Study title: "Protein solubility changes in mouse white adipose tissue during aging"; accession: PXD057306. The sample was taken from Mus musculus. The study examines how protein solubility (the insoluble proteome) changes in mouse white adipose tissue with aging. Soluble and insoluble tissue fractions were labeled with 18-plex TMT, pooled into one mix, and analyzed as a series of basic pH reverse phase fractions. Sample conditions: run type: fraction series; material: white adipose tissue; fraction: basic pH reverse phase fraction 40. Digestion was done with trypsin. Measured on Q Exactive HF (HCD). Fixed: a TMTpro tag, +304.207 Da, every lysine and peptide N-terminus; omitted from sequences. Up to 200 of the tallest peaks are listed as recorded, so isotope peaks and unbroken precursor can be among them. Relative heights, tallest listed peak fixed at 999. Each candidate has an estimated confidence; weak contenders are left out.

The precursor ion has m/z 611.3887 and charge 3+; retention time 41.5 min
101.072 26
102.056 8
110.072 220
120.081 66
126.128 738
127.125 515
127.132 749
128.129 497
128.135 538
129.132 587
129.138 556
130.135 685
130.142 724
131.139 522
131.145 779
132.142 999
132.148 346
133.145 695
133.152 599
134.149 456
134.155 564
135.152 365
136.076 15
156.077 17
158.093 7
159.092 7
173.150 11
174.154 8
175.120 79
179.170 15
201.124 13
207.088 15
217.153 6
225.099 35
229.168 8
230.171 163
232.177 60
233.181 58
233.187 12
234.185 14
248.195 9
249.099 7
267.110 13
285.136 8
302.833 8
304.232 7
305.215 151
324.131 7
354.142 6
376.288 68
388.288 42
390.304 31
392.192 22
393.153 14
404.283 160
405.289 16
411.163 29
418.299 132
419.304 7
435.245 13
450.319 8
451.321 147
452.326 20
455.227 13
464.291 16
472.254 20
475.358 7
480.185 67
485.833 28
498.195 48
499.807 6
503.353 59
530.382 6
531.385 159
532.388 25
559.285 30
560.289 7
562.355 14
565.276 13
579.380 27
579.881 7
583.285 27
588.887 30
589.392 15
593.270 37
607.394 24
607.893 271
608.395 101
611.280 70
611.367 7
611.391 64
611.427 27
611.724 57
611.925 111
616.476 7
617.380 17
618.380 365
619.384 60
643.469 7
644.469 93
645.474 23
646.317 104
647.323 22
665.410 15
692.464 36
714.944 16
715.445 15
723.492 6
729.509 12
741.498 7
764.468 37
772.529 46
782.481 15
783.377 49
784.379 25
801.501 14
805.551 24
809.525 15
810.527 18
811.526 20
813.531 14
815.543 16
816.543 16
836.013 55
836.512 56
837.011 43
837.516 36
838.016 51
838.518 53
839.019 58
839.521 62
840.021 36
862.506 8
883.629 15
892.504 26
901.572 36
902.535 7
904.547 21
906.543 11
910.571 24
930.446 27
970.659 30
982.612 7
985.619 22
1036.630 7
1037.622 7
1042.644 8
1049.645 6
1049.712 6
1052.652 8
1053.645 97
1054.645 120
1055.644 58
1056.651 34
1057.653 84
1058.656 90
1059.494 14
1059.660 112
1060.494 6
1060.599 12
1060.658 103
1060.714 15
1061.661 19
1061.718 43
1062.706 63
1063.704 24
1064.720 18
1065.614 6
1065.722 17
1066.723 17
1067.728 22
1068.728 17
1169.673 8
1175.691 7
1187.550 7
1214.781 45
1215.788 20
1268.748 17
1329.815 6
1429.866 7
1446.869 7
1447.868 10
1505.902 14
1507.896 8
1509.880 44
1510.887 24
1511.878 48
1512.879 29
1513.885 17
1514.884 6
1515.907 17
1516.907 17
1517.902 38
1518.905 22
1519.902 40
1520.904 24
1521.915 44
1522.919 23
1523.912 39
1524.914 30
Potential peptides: {"VVDPFSKK": "99%"}
Molecular formula: C67[13C]21H145N13[15N]6O21
Error: +2.9 ppm
Backbone bonds with an ion: 6 of 7
Residues whose order the peaks leave open: P4-F5
Fragment assignments: imm. F = 120.081, tag reporter = 126.128, tag reporter = 127.125, tag reporter = 127.132, tag reporter = 128.129, tag reporter = 128.135, tag reporter = 129.132, tag reporter = 129.138, tag reporter = 130.135, tag reporter = 130.142, tag reporter = 131.139, tag reporter = 131.145, tag reporter = 132.142, tag reporter = 132.148, tag reporter = 133.145, tag reporter = 133.152, tag reporter = 134.149, tag reporter = 134.155, tag reporter = 135.152, intact tag = 305.215, a1 = 376.288, b1 = 404.283, b1 13C = 405.289, y1 = 451.321, y1 13C = 452.326, a2 = 475.358, y3++ = 485.833, b2 = 503.353, y5++ = 607.893, y5++ 13C = 608.395, p+++ = 611.391, p+++ 13C = 611.724, b3 = 618.380, b3 13C = 619.384, y6++ = 665.410, y7++ = 714.944, y7++ 13C = 715.445, internal PFSK = 764.468, b5 = 862.506, y2 = 883.629, y3 = 970.659, y5 = 1214.781, y5 13C = 1215.788, y6 = 1329.815